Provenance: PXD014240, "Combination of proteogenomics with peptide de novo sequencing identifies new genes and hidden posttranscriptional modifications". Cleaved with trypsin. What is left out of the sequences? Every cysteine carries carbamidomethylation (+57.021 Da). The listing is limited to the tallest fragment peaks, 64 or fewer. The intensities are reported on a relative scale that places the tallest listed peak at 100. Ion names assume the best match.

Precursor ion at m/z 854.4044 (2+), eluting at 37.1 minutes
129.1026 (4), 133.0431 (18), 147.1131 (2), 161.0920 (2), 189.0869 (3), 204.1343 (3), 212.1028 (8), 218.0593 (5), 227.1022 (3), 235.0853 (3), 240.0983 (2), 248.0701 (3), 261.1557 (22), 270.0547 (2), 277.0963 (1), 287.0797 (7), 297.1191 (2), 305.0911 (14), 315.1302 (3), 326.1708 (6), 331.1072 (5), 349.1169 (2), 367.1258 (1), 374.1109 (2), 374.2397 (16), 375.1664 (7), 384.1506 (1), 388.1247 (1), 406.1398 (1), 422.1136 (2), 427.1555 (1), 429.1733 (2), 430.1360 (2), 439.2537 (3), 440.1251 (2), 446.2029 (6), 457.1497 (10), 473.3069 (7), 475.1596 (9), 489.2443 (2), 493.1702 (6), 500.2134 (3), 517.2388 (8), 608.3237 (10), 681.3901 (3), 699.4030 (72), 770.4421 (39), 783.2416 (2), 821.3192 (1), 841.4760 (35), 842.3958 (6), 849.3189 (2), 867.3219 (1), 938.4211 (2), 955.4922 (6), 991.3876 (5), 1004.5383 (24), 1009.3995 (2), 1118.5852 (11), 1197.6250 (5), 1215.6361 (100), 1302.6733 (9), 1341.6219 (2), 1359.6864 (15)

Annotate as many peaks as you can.
147.1131 is y1+, 204.1343 is y2+, 261.1557 is y3+, 374.2397 is y4+, 473.3069 is y5+, 699.4030 is y7+, 770.4421 is y8+, 841.4760 is y9+, 1004.5383 is y10+, 1118.5852 is y11+, 1215.6361 is y12+, 608.3237 is y12++, 1302.6733 is y13+, 1359.6864 is y14+, 189.0869 is b2+, 349.1169 is b3+, 406.1398 is b4+, 493.1702 is b5+, 867.3219 is b8+, 1009.3995 is b10+, 129.1026 is y1-H2O+, 681.3901 is y7-H2O+, 1197.6250 is y12-H2O+, 331.1072 is b3-H2O+, 388.1247 is b4-H2O+, 475.1596 is b5-H2O+, 849.3189 is b8-H2O+, 991.3876 is b10-H2O+, 161.0920 is a2+, 212.1028 is int(PN), 218.0593 is int(CG), 227.1022 is int(PE), 248.0701 is int(SC), 287.0797 is int(SCG-H2O), 305.0911 is int(SCG), 326.1708 is int(PEV), 375.1664 is int(PNY), 439.2537 is int(PEVI), 446.2029 is int(PNYA), 517.2388 is int(PNYAA), 133.0431 is imm C(cam)

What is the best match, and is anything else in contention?
TSCGSPNYAAPEVIGGK
P(correct): 0.99
Alternatives: -

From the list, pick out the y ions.
y1, y2, y3, y4, y5, y7, y8, y9, y10, y11, y12, y13 and y14.

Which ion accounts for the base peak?
The signal at m/z 1215.6361 corresponds to y12+, namely the last 12 residues (PNYAAPEVIGGK), charge 1+.

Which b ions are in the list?
b2, b3, b4, b5, b8 and b10.